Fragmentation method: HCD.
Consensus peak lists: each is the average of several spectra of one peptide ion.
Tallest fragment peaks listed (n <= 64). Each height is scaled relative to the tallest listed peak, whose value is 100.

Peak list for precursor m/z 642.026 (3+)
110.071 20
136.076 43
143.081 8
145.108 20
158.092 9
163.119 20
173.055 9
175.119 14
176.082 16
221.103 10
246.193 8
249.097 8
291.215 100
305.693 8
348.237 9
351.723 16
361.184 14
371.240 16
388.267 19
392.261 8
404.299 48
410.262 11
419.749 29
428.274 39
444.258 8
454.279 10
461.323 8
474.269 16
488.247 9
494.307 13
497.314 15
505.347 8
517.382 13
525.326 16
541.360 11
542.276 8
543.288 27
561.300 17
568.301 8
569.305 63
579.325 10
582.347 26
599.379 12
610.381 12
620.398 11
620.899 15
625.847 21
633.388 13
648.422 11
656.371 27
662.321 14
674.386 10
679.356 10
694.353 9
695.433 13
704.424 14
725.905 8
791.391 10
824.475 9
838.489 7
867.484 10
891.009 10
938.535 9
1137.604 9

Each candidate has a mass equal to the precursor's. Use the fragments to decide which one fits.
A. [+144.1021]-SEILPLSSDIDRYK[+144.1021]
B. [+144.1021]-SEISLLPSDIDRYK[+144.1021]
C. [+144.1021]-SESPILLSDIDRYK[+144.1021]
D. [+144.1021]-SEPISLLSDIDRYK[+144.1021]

B. b and y ions matched to peaks: 9 for A, 14 for B, 7 for C and 7 for D.

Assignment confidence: very high
Matched peaks: 136.076 -> imm(Y) | 145.108 -> tag ion | 291.215 -> y1 | 305.693 -> y3^2+ | 361.184 -> b2 | 419.749 -> y5^2+ | 454.279 -> y2 | 474.269 -> b3 | 543.288 -> b4-H2O | 561.300 -> b4 | 569.305 -> y8^2+ | 610.381 -> y3 | 625.847 -> y9^2+ | 656.371 -> b5-H2O | 674.386 -> b5 | 725.905 -> y11^2+ | 838.489 -> y5 | 1137.604 -> y8